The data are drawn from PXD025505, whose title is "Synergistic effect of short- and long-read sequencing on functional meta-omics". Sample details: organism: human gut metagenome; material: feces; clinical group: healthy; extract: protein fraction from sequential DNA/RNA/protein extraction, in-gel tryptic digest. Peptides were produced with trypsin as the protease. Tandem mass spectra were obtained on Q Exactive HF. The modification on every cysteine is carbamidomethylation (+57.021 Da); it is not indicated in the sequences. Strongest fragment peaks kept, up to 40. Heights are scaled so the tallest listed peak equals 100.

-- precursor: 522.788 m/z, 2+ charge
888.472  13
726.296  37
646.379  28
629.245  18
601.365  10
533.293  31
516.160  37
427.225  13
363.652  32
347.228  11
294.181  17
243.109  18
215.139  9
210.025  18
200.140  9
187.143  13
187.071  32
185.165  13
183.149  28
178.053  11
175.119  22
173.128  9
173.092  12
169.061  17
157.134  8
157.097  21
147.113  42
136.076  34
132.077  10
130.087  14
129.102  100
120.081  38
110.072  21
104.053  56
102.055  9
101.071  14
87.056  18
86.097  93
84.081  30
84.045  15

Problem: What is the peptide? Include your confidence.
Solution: GVNQLADTVK, 99%

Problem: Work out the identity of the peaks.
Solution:
147.113: y1
347.228: y3
533.293: y5
646.379: y6
888.472: y8
157.097: b2
130.087: y1-17
129.102: a2
84.045: imm(Q-17)
84.081: imm(K-17)
86.097: imm(L/I)
87.056: imm(N)
101.071: imm(Q)

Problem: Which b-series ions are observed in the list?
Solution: b2.

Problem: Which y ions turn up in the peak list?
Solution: y1, y3, y5, y6 and y8.

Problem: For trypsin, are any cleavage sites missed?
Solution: The peptide contains none.

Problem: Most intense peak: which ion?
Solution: The ion a2 accounts for m/z 129.102: the first 2 residues (GV), charge 1+, minus CO.